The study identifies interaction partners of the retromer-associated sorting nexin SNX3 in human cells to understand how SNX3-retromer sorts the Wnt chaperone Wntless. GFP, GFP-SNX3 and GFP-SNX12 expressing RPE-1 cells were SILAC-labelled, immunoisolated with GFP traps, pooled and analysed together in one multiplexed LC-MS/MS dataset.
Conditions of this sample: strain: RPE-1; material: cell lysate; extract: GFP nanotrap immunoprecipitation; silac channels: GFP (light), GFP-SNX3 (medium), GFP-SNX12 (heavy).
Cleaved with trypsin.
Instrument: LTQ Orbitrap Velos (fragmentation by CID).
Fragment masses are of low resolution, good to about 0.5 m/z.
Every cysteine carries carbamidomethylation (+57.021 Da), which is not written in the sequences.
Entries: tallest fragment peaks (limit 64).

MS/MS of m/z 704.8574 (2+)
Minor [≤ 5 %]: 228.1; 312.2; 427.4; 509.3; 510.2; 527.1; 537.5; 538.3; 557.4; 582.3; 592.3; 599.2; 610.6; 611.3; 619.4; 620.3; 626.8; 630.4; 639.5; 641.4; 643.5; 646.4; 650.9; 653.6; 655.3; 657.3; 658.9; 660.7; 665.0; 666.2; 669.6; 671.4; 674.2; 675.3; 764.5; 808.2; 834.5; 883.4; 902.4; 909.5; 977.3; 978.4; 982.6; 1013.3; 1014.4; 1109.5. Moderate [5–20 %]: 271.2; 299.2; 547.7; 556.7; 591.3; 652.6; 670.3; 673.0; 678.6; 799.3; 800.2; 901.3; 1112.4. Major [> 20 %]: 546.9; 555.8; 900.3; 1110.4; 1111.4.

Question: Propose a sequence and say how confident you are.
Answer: GLGAPLTEDQQNR[+10.0083]
Probability: 99%
Other possibilities: -

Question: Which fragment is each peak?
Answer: b3 at 228.1, a4 at 271.2, y3 at 427.4, b6 at 509.3, y4-NH3 at 538.3, y9-H2O++ at 546.9, y9++ at 555.8, y10++ at 591.3, b7 at 610.6, y5 at 670.3, y5 13C at 671.4, y6 at 799.3, y6 13C at 800.2, y7-NH3 at 883.4, y7 at 900.3, y7 13C at 901.3, b10 at 982.6, y9 at 1110.4, y9 13C at 1111.4

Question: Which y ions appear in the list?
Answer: y3, y5, y6, y7, y9 and y10.

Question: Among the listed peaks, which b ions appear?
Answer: b3, b6, b7 and b10.